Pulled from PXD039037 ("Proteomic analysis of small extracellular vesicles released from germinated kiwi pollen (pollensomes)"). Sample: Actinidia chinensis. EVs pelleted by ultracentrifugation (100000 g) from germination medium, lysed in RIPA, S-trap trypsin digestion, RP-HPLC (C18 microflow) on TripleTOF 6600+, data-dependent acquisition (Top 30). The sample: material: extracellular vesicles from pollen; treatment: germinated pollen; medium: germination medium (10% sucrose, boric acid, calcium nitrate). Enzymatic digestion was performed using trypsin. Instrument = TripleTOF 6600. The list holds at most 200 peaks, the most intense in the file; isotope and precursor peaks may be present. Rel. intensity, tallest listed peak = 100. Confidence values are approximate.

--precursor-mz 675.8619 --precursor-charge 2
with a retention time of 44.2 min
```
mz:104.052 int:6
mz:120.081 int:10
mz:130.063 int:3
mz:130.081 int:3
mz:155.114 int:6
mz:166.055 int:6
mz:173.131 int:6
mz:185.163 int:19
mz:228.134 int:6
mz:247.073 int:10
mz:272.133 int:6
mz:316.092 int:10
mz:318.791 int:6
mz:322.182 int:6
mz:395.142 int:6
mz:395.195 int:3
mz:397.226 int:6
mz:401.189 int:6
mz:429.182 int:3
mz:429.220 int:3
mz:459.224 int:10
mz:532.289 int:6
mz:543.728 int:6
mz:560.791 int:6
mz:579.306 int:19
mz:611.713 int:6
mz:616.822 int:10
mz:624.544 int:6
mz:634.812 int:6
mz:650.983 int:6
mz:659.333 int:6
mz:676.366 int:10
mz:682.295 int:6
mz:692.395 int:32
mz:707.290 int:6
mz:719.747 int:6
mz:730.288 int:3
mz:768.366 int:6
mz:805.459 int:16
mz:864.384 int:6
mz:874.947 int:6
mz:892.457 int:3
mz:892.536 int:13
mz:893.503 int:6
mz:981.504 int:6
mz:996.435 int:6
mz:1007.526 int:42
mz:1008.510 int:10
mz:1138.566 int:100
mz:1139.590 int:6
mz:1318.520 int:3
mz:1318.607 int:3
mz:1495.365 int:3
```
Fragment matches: 322.182 (y2 +FR), 579.306 (y4 +WA), 692.395 (y5 +I), 805.459 (y6 +I), 1007.526 (y8 +DS), 1138.566 (y9 +M), 459.224 (b4), 659.333 (b6 +SI), 560.791 (y9-H2O^2), 185.163 (a2), 247.073 (internal MD), 104.052 (immonium M), 120.081 (immonium F)
Peptide matches: {"LVMDSIIWAFR": 0.99}
Molecular formula: C64H99N15O15S; Calculated mass: 1349.7166 Da; Precursor error: -5.4 ppm; Matched intensity: 54%; Order taken from the database: L1-V2, W8-A9, F10-R11